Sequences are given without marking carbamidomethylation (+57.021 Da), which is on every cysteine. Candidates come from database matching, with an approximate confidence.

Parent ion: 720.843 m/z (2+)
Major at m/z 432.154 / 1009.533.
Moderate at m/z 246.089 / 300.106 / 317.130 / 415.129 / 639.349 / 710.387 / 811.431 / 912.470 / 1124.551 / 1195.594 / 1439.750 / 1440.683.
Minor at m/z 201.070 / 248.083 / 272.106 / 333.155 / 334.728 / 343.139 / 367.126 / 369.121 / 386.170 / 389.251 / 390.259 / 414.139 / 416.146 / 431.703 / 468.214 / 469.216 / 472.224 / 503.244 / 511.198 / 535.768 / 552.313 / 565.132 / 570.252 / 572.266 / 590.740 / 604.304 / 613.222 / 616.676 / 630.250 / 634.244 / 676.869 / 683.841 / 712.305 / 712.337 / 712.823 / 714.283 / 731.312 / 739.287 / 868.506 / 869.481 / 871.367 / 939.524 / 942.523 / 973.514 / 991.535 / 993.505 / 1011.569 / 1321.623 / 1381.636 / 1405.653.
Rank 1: MNADPTTASYTIR, 0.99
Modified residues: none; Elemental formula: C60H97N17O22S; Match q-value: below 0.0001; Source protein: GCN5-related N-acetyltransferase (CCNA_02154, A0A0H3C8C5); Position in protein: 1-13; Organism: Caulobacter vibrioides; Measured neutral mass: 1439.671 Da
Marked peaks:
246.089  b2
300.106  b3-NH3
317.130  b3
389.251  y3
414.139  b4-H2O
415.129  b4-NH3
432.154  b4
511.198  b5-H2O
552.313  y4
613.222  b6-NH3
630.250  b6
639.349  y5
710.387  y6
712.337  precursor-NH3++
714.283  b7-NH3
731.312  b7
811.431  y7
871.367  b9-H2O
912.470  y8
991.535  y9-H2O
1009.533  y9
1124.551  y10
1195.594  y11
1440.683  precursor

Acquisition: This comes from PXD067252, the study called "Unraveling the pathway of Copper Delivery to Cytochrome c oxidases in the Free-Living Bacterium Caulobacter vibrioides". The sample was taken from Caulobacter vibrioides NA1000. Sample conditions: strain: NA1000; material: whole cells. The peptides result from digestion with trypsin. Acquisition was done on timsTOF Pro.